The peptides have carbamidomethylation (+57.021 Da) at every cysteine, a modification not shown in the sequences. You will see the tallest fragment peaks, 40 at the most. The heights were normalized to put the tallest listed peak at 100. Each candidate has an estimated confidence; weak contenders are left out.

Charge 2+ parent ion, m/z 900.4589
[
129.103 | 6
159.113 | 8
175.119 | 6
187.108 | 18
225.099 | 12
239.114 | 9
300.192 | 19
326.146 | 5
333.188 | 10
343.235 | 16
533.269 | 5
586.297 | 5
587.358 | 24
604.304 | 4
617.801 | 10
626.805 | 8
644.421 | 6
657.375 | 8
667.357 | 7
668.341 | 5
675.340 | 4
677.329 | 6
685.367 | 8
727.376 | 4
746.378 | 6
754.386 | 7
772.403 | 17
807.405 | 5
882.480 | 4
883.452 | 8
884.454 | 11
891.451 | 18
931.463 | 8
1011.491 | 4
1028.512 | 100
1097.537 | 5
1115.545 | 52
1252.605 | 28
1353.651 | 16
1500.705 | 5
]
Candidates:
  SVLFTHSPGQAAAAEASR (very strong, 99%)
Precursor mass error: +3.9 ppm | Intensity explained: 82% | Bond coverage: 13 of 17 | Residues the ladder does not order: S1-V2, G9-Q10, A14-E15, A16-S17
Matched peaks:
* 175.12 = y1
* 333.19 = y3
* 533.27 = y5
* 604.30 = y6
* 675.34 = y7
* 746.38 = y8
* 931.46 = y10
* 1028.51 = y11
* 1115.55 = y12
* 1252.61 = y13
* 626.81 = y13 2+
* 1353.65 = y14
* 677.33 = y14 2+
* 807.41 = y16 2+
* 187.11 = b2
* 300.19 = b3
* 685.37 = b6
* 772.40 = b7
* 586.30 = y6-H2O
* 1011.49 = y11-NH3
* 1097.54 = y12-H2O
* 617.80 = y13-H2O 2+
* 667.36 = b6-H2O
* 754.39 = b7-H2O
* 159.11 = a2
* 657.38 = a6
* 891.45 = p-H2O 2+
* 225.10 = internal HS
* 239.11 = internal TH
* 326.15 = internal THS

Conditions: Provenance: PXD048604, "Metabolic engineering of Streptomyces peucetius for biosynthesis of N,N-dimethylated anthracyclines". The sample was prepared from Streptomyces peucetius subsp. caesius. Cleaved with trypsin. Spectra were recorded on Q Exactive HF using HCD fragmentation.